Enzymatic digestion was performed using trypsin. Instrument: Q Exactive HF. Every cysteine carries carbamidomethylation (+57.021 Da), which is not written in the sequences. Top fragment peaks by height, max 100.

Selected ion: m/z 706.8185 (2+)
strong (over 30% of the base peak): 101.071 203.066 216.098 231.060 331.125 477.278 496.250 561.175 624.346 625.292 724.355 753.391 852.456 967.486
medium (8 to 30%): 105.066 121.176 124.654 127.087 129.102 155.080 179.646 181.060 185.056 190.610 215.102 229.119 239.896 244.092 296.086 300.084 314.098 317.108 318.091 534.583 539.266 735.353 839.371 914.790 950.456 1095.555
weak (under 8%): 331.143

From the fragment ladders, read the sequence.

The neutral mass calculated from the precursor m/z 706.8185 and charge 2+ is 1411.622 Da.

The y ions, taken from the C-terminus, build up from water plus a proton (19.018):
y(n) 477.278: +458.260 = a stretch that the mass alone does not identify
y(n) 624.346: +147.068 = F
y(n) 753.391: +129.045 = E
y(n) 852.456: +99.065 = V
y(n) 967.486: +115.030 = D
y(n) 1095.555: +128.069 = Q
Gap from the last y ion to MH+: 317.07 = a stretch that the mass alone does not identify

Starting from a proton (1.007), the b series reads from the N-terminus:
b2 231.060: +230.053 = a gap consistent with D + D
b3 318.091: +87.031 = S
b5 561.175: +243.084 = a mass that would fit D + Q, or E + N, or G + W

That gives [230.053]SQDVEF[458.260]; these steps do not settle the rest.

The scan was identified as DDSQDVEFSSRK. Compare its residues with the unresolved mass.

DD weighs 230.054, for the gap of 230.053.
SSRK weighs 458.260, for the gap of 458.260.
Total: 1411.622 Da calculated, 1411.622 Da from the precursor.

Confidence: almost certain
Fragment annotation: {"imm Q": 101.071, "y1-H2O": 129.102, "a2": 203.066, "internal DV": 215.102, "internal SQ": 216.098, "internal VE": 229.119, "b2": 231.060, "internal QD": 244.092, "b3-H2O": 300.084, "b3": 318.091, "internal DSQ": 331.125, "y4": 477.278, "y9-H2O²⁺": 539.266, "b5": 561.175, "y5": 624.346, "y6": 753.391, "y7": 852.456, "y8-NH3": 950.456, "y8": 967.486, "y9": 1095.555}